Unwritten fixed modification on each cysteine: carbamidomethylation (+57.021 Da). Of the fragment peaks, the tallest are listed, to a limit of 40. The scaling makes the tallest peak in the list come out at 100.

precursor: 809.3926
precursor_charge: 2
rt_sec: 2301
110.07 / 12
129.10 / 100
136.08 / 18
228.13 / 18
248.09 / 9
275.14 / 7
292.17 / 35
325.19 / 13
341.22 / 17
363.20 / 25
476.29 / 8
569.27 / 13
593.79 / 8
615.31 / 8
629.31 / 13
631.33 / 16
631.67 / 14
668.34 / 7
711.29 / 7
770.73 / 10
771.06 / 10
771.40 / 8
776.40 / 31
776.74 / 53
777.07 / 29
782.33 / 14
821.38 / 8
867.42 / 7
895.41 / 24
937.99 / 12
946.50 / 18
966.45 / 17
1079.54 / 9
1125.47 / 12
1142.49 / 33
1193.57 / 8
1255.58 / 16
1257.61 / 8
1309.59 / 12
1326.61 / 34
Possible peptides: {"YKAISEELDHALND": "almost certain"}
Mods: none | Precursor mass error: +1.5 ppm | Share of listed intensity explained: 36% | Cleavages seen: 7 of 13 | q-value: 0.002 | Cleavage: one end was not made by the enzyme
Peak assignments: 292.17 b2, 1326.61 y12, 1142.49 y10, 363.20 b3, 136.08 Y immonium, 1255.58 y11, 629.31 b11²⁺, 569.27 y5, 1309.59 y12-NH3, 110.07 H immonium, 1125.47 y10-NH3, 248.09 y2, 476.29 b4, 1257.61 b11, 593.79 b10²⁺, 275.14 b2-NH3

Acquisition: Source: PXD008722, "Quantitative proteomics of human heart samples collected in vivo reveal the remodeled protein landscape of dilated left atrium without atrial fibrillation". Sample organism: Homo sapiens. The sample: material: right atrium biopsy; clinical group: mitral valve regurgitation; fraction: 10. enzyme=trypsin. MS instrument: Q Exactive | fragmentation: HCD.